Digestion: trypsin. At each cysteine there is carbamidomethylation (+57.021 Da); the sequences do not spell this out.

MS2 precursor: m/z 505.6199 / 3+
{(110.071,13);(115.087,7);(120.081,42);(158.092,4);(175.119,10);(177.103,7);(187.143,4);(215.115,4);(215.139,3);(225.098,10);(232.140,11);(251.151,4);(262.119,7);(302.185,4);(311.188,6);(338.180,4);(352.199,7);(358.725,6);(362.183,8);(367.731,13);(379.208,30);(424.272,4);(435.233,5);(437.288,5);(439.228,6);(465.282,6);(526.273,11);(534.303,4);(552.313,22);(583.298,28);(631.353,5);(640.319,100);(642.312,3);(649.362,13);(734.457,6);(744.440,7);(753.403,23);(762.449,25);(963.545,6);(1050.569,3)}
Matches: {"ITLHSPLLGGFFGR": 0.99}
Mods: none | Elemental formula: C72H111N19O17 | Matched intensity: 90% | Precursor neutral mass: 1513.838 Da
Peaks accounted for:
mz,ion
110.071,H immonium
120.081,F immonium
158.092,y1-NH3
175.119,y1
187.143,a2
215.115,y2-NH3
215.139,b2
225.098,int(HS)
232.140,y2
251.151,int(LH)
262.119,int(GGF)
338.180,int(LHS)
352.199,int(TLH)
362.183,y3-NH3
379.208,y3
435.233,int(LHSP)
437.288,a4
439.228,int(TLHS)
465.282,b4
526.273,y4
534.303,b5-H2O
552.313,b5
583.298,y5
631.353,b6-H2O
640.319,y6
649.362,b6
734.457,a7
744.440,b7-H2O
753.403,y7
762.449,b7
963.545,y9
1050.569,y10